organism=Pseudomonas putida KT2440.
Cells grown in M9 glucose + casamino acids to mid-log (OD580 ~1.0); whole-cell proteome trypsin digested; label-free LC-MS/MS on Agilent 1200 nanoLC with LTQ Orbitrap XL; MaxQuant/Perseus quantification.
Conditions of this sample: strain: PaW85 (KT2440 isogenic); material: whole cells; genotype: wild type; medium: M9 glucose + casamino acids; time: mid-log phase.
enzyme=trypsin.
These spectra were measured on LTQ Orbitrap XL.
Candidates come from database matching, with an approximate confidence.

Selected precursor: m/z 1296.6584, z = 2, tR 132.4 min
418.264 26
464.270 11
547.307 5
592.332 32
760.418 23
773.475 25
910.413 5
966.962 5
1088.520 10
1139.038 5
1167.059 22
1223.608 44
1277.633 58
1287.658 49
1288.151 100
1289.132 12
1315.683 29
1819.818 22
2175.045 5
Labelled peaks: 418.264 y4 | 547.307 y5 | 773.475 y7 | 1315.683 y13 | 464.270 b4 | 592.332 b5 | 760.418 b7 | 1277.633 b12 | 1819.818 b18 | 910.413 b18++ | 966.962 b19++ | 2175.045 b21 | 1167.059 b23++ | 1223.608 b24++ | 1287.658 precursor-H2O++ | 1288.151 precursor-NH3++
Call: RGIHQPAPSFADQAGGNDLLETGIK
Match confidence: good, 90%
Alternative assignments: none close
Mods: none | Chemical formula: C112H178N34O37 | Error: -2.7 ppm | Intensity explained: 94% | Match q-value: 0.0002 | Protein: ATP synthase subunit beta (atpD, Q88BX4) | Position in protein: 106-130 | Protein's organism: Pseudomonas putida | Observed mass: 2591.302 Da | Residues whose order the peaks leave open: R1-H4, P6-A7, P8-D12, Q13-D18, T22-G23